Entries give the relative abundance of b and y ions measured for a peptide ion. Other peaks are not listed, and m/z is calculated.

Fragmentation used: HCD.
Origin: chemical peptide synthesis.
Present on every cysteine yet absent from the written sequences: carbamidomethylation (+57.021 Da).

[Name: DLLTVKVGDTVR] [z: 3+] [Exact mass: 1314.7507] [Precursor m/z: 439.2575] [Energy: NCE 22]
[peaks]
(229.1183, 230) b2
(342.2024, 30) b3
(375.2350, 20) y3
(387.7271, 80) y7 2+
(437.2613, 100) y8 2+
(487.7851, 529) y9 2+
(544.3271, 999) y10 2+
(547.2834, 60) y5
(646.3519, 70) y6
(774.4468, 30) y7
//

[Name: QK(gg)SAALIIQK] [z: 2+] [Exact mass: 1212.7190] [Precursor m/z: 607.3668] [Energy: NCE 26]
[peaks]
(147.1128, 320) y1
(275.1714, 529) y2
(371.2037, 150) b2
(388.2554, 709) y3
(413.7427, 40) b7 2+
(458.2358, 40) b3
(470.2847, 40) b8 2+
(501.3395, 380) y4
(529.2729, 20) b4
(543.3375, 120) y9 2+
(614.4236, 290) y5
(685.4607, 270) y6
(713.3940, 90) b6
(756.4978, 250) y7
(826.4781, 210) b7
(843.5298, 999) y8
(939.5622, 150) b8
(1067.6207, 40) b9
//

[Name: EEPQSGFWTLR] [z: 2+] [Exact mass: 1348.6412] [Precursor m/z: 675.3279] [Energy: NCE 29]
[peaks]
(175.1190, 20) y1
(259.0925, 60) b2
(389.2507, 50) y3
(497.7589, 10) y8 2+
(546.2853, 999) y9 2+
(575.3300, 60) y4
(722.3984, 40) y5
(779.4199, 140) y6
(866.4519, 330) y7
(994.5105, 90) y8
(1091.5632, 190) y9
//

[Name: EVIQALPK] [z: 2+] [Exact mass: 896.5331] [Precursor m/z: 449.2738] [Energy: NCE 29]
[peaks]
(147.1128, 100) y1
(229.1183, 160) b2
(244.1656, 999) y2
(278.6763, 20) y5 2+
(335.2183, 120) y6 2+
(357.2496, 170) y3
(428.2867, 350) y4
(541.2980, 10) b5
(556.3453, 529) y5
(669.4294, 490) y6
(768.4978, 20) y7
//

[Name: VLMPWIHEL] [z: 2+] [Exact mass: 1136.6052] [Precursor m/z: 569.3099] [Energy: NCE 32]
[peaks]
(132.1019, 50) y1
(213.1598, 999) b2
(256.1474, 40) y4 2+
(261.1445, 20) y2
(344.2002, 20) b3
(397.7134, 420) y6 2+
(398.2034, 779) y3
(463.2336, 80) y7 2+
(511.2875, 210) y4
(697.3668, 130) y5
(794.4196, 839) y6
(925.4600, 250) y7
(1038.5441, 50) y8
//

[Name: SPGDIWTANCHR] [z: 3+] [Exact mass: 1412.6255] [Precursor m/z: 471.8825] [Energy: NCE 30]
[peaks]
(175.1190, 230) y1
(185.0921, 290) b2
(236.6079, 60) y3 2+
(242.1135, 30) b3
(293.6294, 130) y4 2+
(312.1779, 220) y2
(329.1479, 170) y5 2+
(357.1405, 200) b4
(379.6718, 190) y6 2+
(470.2245, 120) b5
(472.2085, 440) y3
(472.7114, 300) y7 2+
(529.2534, 120) y8 2+
(586.2515, 899) y4
(586.7669, 80) y9 2+
(615.2776, 420) y10 2+
(656.3038, 40) b6
(657.2886, 999) y5
(663.8040, 70) y11 2+
(757.3515, 30) b7
(758.3362, 989) y6
(944.4155, 400) y7
//

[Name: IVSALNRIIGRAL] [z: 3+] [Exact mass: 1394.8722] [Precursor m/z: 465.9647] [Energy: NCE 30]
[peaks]
(132.1019, 30) y1
(213.1598, 60) b2
(416.2616, 10) y4
(513.3326, 40) y9 2+
(529.3456, 20) y5
(548.8511, 50) y10 2+
(592.3671, 999) y11 2+
(632.8961, 30) b12 2+
(641.9013, 270) y12 2+
//

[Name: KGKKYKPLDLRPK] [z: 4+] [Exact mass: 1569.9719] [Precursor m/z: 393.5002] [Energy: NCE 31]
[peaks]
(147.1128, 50) y1
(186.1237, 60) b2
(244.1656, 110) y2
(257.1790, 999) y4 2+
(280.1764, 30) y7 3+
(303.1921, 10) b5 2+
(314.2187, 50) b3
(367.2396, 40) b6 2+
(371.2345, 20) y6 2+
(400.2667, 120) y3
(415.7660, 10) b7 2+
(419.7609, 190) y7 2+
(442.3136, 20) b4
(462.6258, 10) y11 3+
(472.3080, 10) b8 2+
(475.6294, 20) b12 3+
(481.6329, 160) y12 3+
(483.8084, 30) y8 2+
(513.3508, 110) y4
(529.8215, 100) b9 2+
(565.3400, 20) y9 2+
(605.3770, 50) b5
(628.3777, 120) y5
(629.3875, 80) y10 2+
(733.4719, 20) b6
(741.4617, 50) y6
(838.5145, 50) y7
//